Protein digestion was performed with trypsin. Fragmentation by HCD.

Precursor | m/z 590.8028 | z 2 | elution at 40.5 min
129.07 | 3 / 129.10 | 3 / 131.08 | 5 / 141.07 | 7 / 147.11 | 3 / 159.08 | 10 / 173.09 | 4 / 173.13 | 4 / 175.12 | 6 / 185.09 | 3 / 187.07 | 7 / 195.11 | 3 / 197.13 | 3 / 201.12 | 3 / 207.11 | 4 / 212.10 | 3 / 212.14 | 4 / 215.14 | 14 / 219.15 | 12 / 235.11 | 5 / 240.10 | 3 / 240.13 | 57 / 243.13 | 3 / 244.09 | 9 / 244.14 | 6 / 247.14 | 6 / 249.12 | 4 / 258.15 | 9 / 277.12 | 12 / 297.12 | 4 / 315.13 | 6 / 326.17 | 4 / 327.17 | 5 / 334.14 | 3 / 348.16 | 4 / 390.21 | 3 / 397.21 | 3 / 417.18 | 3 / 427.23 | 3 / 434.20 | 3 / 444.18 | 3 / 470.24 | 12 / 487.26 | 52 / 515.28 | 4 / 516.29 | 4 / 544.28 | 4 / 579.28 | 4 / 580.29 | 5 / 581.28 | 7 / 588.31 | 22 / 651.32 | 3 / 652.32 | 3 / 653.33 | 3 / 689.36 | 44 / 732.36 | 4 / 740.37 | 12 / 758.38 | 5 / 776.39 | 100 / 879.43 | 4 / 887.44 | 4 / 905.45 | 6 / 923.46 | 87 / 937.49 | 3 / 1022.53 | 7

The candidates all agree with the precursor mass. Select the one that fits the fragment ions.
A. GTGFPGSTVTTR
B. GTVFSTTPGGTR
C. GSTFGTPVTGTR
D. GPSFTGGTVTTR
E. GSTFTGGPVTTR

Choose B, GTVFSTTPGGTR. b and y ions matched: 4 for A, 10 for B, 2 for C, 2 for D and 2 for E.

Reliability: 99%
Assignments: a_2 (131.08), b_2-H2O (141.07), b_2 (159.08), TV-CO internal (173.13), y_1 (175.12), TV internal (201.12), FS-CO internal (207.11), PGG internal (212.10), VF-CO internal (219.15), FS internal (235.11), b_3-H2O (240.13), VF internal (247.14), b_3 (258.15), y_4 (390.21), y_5-NH3 (470.24), y_5 (487.26), y_6 (588.31), y_7 (689.36), y_8-H2O (758.38), y_8 (776.39), y_9 (923.46), y_10 (1022.53)